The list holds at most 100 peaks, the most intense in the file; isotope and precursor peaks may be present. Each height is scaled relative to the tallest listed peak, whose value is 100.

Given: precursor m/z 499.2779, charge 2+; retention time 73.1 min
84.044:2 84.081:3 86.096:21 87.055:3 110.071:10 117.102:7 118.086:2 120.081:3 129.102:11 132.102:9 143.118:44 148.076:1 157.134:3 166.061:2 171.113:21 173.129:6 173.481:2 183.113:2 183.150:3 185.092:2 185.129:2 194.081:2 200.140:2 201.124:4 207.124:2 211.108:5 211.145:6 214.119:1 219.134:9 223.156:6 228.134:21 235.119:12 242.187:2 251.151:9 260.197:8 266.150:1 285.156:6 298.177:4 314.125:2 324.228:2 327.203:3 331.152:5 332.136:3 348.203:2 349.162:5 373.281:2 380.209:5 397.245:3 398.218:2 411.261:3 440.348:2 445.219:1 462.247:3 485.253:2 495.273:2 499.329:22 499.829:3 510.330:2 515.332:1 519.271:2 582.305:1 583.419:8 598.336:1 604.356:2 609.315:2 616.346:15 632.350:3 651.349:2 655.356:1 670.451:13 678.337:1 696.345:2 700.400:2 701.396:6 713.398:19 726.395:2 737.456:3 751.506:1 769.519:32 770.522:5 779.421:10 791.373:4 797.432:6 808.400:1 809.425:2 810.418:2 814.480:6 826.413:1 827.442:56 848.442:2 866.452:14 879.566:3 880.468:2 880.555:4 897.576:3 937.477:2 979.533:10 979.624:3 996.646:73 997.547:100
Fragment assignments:
132.102: y1 +L
219.134: y2 +S
616.346: y5 +HLF
713.398: y6 +P
827.442: y7 +N
171.113: b2 +AV
285.156: b3 +N
519.271: b5 +PH
632.350: b6 +L
779.421: b7 +F
866.452: b8 +S
201.124: y2-H2O
598.336: y5-H2O
809.425: y7-H2O
810.418: y7-NH3
848.442: b8-H2O
143.118: a2
604.356: a6
997.547: precursor
348.203: int(PHL)
349.162: int(NPH)
398.218: int(HLF)
462.247: int(NPHL)
485.253: int(HLFS)
495.273: int(PHLF)
582.305: int(PHLFS)
86.096: L/I immonium
87.055: N immonium
110.071: H immonium
120.081: F immonium
First choice: AVNPHLFSL (near certain, 99%)
Mods: none
Formula: C47H72N12O12
Precursor mass error: +2.0 ppm
Matched intensity: 49%
Bonds covered: 7 of 8
Protein match: Vacuolar protein sorting-associated protein 45 (VPS45, Q9NRW7)
Location: 131-139
Species: Homo sapiens
Precursor neutral mass: 996.541 Da
Order not shown by the fragments: A1-V2
Apparently also in the isolation window: VQVSPLIKL/2 at m/z 498.83, with b2 228.134, y2 260.197, b3 327.203, y3 373.281, y5 583.419, y6 670.451, b7 737.456, y7 769.519, y8 897.576

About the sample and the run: The sample comes from Homo sapiens. Conditions of this sample: run type: fraction series; strain: SK-N-MC expressing HLA-A*02:01; material: cells; health: Ewing sarcoma; treatment: untreated; extract: HLA class I peptides (bb7.2 immunoprecipitation); fraction: 8. Measurement was carried out with no protease digestion. Measured on Orbitrap Fusion.